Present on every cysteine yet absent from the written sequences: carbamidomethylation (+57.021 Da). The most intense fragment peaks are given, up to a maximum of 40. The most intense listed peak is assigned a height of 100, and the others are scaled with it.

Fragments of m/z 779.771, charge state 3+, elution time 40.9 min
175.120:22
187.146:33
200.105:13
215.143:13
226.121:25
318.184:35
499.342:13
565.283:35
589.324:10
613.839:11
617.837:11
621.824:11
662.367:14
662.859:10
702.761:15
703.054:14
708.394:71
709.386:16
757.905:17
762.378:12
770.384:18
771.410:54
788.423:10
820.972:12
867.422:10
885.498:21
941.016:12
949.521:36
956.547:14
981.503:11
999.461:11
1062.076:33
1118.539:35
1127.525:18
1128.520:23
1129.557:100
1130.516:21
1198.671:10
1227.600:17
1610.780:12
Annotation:
y1 175.120
a2 187.146
b2 215.143
y4 499.342
y14++ 820.972
y7 885.498
y16-NH3++ 941.016
y16++ 949.521
y8 956.547
y18++ 1062.076
y10 1198.671
Candidate: TLPQQESLEIELAEEKPVKR [0.90]
Modified residues: none | Molecular formula: C102H173N27O35 | Calculated mass: 2336.2587 Da | Intensity explained: 25% | Backbone bonds with an ion: 8 of 19 | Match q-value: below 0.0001 | Source protein: F-actin-uncapping protein LRRC16A (CARMIL1, Q5VZK9) | Location: 874-893 | Neutral mass: 2336.291 Da

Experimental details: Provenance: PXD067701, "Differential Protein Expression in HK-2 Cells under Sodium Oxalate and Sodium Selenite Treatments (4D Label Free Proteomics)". Taxonomy: Homo sapiens. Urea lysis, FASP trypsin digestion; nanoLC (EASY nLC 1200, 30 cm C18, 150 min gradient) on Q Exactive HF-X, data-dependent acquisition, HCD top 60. Conditions of this sample: strain: HK-2; material: cells. The proteins underwent trypsin digestion. Peptides were fragmented with HCD.